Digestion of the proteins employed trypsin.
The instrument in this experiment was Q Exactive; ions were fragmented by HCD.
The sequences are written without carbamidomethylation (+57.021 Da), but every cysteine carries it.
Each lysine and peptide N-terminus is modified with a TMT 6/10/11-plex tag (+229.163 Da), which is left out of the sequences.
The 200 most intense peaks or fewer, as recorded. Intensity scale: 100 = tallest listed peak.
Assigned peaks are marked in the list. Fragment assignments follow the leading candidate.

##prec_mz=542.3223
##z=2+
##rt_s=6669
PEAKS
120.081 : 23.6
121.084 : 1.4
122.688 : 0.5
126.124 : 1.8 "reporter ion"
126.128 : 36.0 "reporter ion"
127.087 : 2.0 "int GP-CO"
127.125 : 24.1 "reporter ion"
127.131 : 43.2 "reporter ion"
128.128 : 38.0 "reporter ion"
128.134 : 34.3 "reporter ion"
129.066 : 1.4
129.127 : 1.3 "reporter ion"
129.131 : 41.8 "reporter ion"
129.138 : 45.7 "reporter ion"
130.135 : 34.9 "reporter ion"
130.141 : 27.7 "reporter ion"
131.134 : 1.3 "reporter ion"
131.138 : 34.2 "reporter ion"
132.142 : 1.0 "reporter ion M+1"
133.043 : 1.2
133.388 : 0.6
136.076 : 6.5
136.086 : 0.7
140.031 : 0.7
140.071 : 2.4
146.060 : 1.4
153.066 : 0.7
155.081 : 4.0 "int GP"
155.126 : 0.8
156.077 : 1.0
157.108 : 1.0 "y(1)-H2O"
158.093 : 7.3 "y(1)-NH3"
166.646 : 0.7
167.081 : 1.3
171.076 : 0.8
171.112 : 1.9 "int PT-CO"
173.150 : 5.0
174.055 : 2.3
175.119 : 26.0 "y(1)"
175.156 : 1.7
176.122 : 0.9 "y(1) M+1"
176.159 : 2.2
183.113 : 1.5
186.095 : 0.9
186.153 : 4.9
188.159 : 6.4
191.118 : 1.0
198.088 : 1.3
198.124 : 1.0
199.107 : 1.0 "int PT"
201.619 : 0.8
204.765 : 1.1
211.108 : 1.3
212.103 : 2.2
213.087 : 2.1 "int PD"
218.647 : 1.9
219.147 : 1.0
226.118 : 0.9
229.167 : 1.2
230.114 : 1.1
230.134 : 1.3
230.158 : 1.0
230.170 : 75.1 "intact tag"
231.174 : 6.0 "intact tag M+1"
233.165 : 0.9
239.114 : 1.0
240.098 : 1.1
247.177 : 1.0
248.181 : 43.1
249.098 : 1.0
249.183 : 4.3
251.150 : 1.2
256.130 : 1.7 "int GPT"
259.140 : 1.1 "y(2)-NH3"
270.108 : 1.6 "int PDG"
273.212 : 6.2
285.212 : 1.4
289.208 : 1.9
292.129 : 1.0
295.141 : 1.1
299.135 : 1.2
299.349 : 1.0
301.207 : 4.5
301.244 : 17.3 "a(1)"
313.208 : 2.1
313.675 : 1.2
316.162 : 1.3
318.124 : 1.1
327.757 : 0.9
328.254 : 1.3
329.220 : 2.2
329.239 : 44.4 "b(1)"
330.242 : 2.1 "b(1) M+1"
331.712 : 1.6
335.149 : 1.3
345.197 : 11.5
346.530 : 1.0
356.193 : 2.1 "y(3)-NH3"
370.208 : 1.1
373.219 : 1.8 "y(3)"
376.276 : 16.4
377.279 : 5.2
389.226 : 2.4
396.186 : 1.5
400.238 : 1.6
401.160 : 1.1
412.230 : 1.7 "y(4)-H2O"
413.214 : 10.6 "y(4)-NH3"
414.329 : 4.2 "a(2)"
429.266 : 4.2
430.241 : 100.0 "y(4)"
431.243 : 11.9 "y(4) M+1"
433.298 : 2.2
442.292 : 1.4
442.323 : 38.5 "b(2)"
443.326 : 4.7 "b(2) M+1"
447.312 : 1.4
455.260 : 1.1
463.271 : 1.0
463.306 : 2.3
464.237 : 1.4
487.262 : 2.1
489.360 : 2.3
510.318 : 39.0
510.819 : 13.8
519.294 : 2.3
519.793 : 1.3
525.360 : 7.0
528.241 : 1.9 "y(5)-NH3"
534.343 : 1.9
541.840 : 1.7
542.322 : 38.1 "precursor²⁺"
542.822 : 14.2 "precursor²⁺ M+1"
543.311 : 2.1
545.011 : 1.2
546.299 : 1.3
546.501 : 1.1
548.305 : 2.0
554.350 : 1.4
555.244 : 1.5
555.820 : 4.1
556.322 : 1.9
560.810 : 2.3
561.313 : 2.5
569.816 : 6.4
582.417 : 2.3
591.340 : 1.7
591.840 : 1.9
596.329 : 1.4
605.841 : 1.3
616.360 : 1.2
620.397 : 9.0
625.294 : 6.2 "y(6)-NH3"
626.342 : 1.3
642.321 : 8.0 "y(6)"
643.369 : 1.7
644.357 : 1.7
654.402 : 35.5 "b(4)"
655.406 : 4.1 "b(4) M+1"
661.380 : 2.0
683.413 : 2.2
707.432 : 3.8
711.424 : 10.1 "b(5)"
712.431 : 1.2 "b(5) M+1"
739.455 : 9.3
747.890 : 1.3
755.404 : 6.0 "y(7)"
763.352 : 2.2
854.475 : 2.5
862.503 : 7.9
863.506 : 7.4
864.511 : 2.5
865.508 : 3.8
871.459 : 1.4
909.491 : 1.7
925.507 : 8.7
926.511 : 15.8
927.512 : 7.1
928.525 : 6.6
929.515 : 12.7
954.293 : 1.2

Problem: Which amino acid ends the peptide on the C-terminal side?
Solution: Arginine, R.

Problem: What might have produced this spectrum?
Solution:
* VIPDGPTR, 0.90